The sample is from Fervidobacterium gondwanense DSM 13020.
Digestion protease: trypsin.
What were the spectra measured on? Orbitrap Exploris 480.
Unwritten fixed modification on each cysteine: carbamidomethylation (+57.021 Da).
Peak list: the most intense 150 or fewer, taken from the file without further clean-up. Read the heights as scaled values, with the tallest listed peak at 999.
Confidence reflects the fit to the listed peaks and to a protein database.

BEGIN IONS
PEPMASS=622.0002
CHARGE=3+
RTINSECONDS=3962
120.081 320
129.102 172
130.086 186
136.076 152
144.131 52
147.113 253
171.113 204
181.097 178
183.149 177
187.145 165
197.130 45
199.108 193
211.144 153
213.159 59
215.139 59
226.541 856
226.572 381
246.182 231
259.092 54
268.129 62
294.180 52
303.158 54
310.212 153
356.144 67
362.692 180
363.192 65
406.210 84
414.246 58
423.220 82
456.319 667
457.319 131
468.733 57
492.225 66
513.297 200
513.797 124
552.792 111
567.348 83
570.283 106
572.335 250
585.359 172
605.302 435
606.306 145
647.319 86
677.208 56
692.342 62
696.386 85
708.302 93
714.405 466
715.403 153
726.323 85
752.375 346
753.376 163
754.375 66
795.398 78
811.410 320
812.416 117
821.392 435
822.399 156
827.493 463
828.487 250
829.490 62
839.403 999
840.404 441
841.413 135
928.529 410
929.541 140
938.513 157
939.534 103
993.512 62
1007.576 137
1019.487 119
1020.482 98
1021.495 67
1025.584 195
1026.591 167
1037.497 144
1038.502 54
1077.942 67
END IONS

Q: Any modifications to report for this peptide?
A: The answer is no.

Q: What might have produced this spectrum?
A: IGRYDFSPTLEEPIVK (confident, 99%)

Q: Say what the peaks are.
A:
* 120.081 = imm F
* 129.102 = y(1)-H2O
* 130.086 = y(1)-NH3
* 136.076 = imm Y
* 147.113 = y(1)
* 171.113 = b(2)
* 181.097 = internal PT-H2O
* 183.149 = internal PI-CO
* 187.145 = internal TL-CO
* 197.130 = internal TL-H2O
* 199.108 = internal PT
* 211.144 = internal PI
* 213.159 = internal IV
* 215.139 = internal TL
* 246.182 = y(2)
* 259.092 = internal EE
* 303.158 = b(5)^2
* 310.212 = internal PIV
* 356.144 = internal EEP
* 414.246 = y(7)^2
* 456.319 = y(4)
* 457.319 = y(4) iso1
* 468.733 = b(8)^2
* 513.297 = y(9)^2
* 513.797 = y(9)^2 iso1
* 567.348 = y(5)-H2O
* 585.359 = y(5)
* 605.302 = b(5)
* 606.306 = b(5) iso1
* 696.386 = y(6)-H2O
* 714.405 = y(6)
* 715.403 = y(6) iso1
* 752.375 = b(6)
* 753.376 = b(6) iso1
* 754.375 = b(6) iso2
* 811.410 = a(7)
* 812.416 = a(7) iso1
* 821.392 = b(7)-H2O
* 822.399 = b(7)-H2O iso1
* 827.493 = y(7)
* 839.403 = b(7)
* 840.404 = b(7) iso1
* 841.413 = b(7) iso2
* 928.529 = y(8)
* 929.541 = y(8) iso1
* 1007.576 = y(9)-H2O
* 1019.487 = b(9)-H2O
* 1020.482 = b(9)-H2O iso1
* 1025.584 = y(9)
* 1026.591 = y(9) iso1
* 1037.497 = b(9)
* 1038.502 = b(9) iso1

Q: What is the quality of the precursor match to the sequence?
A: Calculated m/z 621.9999 implies an error of +0.5 ppm.

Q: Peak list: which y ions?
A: y1, y2, y4, y5, y6, y7, y8 and y9.

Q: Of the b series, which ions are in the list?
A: b2, b5, b6, b7, b8 and b9.

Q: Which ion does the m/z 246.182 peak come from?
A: The signal at m/z 246.182 is annotated y(2): the last 2 residues (VK), charge 1+.